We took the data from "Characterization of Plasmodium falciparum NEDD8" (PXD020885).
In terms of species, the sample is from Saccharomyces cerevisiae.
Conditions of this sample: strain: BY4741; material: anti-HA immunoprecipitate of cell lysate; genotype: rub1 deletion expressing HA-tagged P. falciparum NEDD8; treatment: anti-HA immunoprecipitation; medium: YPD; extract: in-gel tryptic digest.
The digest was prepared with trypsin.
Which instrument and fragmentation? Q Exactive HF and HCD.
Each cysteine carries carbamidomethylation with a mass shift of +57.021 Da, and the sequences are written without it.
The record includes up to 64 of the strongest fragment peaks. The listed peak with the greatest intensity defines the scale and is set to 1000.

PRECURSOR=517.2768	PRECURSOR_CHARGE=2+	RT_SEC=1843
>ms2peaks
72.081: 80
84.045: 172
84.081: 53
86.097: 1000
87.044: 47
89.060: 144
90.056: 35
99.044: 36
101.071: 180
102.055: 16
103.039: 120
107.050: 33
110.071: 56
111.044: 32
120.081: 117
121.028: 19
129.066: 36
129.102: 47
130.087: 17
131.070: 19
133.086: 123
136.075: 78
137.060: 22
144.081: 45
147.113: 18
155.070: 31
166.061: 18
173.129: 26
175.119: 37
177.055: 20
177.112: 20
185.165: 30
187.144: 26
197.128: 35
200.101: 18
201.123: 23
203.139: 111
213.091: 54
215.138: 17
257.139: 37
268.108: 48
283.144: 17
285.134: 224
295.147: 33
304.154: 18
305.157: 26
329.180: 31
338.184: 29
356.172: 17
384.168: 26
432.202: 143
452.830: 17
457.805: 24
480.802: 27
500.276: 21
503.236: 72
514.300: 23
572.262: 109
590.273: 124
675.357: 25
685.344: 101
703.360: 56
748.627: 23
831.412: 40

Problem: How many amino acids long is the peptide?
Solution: Peptide length = 9 residues.

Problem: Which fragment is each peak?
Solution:
mz,ion
84.045,imm(Q-NH3)
86.097,imm(L/I)
90.056,y(1)
101.071,imm(Q)
110.071,imm(H)
120.081,imm(F)
173.129,internal-SI-CO
201.123,internal-SI
203.139,y(2)
257.139,a(2)
285.134,b(2)
329.180,internal-SIQ
356.172,internal-HFA
432.202,b(3)
503.236,b(4)
572.262,b(5)-H2O
590.273,b(5)
675.357,a(6)
685.344,b(6)-H2O
703.360,b(6)
831.412,b(7)

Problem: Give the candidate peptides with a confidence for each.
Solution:
1. FHFASIQIA - 0.99

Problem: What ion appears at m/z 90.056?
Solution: The peak at m/z 90.056 is the ion y(1), which here means the last residue (A), charge 1+.

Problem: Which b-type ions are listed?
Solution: b2, b3, b4, b5, b6 and b7.

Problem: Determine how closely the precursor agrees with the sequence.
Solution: Calc. m/z 517.2769, error -0.2 ppm.